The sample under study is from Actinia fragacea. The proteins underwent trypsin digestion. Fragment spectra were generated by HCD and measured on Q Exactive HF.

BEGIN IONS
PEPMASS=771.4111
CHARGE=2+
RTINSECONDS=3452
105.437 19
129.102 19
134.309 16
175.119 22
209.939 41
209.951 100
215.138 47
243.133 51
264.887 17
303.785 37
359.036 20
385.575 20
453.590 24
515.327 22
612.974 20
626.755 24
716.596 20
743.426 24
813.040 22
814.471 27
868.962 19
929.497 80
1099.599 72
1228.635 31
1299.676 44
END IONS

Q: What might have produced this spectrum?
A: LEAEGIDAEVINLR
Reliability: 99%

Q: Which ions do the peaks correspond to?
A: {"y8": 929.497, "y10": 1099.599, "b2": 243.133, "a2": 215.138, "y12": 1299.676, "y11": 1228.635, "y7": 814.471, "y6": 743.426, "y1": 175.119, "y4": 515.327}